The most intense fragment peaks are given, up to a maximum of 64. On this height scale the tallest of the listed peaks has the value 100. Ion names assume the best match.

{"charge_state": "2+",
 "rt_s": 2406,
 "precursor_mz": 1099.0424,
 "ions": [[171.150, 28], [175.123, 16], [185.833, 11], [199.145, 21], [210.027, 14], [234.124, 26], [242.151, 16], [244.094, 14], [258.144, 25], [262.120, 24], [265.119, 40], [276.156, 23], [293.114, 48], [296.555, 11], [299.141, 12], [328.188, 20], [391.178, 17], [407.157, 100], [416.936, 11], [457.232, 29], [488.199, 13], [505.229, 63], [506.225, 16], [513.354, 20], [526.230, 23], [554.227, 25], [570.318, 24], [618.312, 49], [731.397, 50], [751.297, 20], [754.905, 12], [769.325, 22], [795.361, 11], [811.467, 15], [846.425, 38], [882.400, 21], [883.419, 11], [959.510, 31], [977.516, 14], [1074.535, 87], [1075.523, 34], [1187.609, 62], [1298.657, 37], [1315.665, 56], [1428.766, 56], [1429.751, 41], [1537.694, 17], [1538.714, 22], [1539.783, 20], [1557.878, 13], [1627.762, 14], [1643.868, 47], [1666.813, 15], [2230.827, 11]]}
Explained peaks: 276.156: y2 | 505.229: y4 | 618.312: y5 | 731.397: y6 | 846.425: y7 | 959.510: y8 | 1074.535: y9 | 1187.609: y10 | 1428.766: y12 | 1643.868: y14 | 293.114: b2 | 407.157: b3 | 554.227: b4 | 769.325: b6 | 882.400: b7 | 258.144: y2-H2O | 488.199: y4-NH3 | 1298.657: y11-NH3 | 1539.783: y13-NH3 | 265.119: a2 | 526.230: a4 | 234.124: internal NF-CO | 242.151: internal QL | 244.094: internal EN | 262.120: internal NF | 457.232: internal IDLD
Best hit: YENFSQLQIDLDLINDEK
Est. probability: 0.99
Modifications: none | Chemical formula: C97H149N23O35 | Share of listed intensity explained: 65% | Backbone bonds with an ion: 13 of 17 | Neutral mass: 2196.070 Da

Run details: Sample details: organism: Plasmodium falciparum; strain: NF54; extract: streptavidin pull-down of biotinylated proteins; method: nanoLC-MS/MS Orbitrap Exploris 480 DDA positive mode. The digest was prepared with trypsin. Spectra were acquired by HCD fragmentation.